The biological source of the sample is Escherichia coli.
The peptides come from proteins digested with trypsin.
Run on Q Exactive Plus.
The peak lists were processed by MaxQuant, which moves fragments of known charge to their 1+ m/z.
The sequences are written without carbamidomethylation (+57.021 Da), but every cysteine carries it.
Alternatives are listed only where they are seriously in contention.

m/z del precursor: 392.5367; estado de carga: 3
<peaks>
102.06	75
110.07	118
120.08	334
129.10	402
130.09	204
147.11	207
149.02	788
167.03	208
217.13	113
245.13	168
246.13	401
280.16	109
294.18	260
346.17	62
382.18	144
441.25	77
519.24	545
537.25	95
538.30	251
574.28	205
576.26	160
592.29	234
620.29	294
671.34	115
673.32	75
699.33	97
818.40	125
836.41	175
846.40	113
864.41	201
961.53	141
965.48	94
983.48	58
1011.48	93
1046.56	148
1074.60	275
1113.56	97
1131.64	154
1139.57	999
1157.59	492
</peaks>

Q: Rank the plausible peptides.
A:
* EGGRHTPFFK: secure, 99%

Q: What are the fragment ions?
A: a1 at 102.06 | Imm-H at 110.07 | Imm-F at 120.08 | y1-H2O at 129.10 | y1-NH3 at 130.09 | y1 at 147.11 | y2 at 294.18 | b4-H2O at 382.18 | y3 at 441.25 | b5-H2O at 519.24 | b5 at 537.25 | y4 at 538.30 | b6-H2O at 620.29 | b8-H2O at 864.41 | b9-H2O at 1011.48 | y9 at 1046.56

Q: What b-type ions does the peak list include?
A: b5.

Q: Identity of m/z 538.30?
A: Ion y4 is the peak at m/z 538.30: the last 4 residues (PFFK), charge 1+.

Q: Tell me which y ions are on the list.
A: y1, y2, y3, y4 and y9.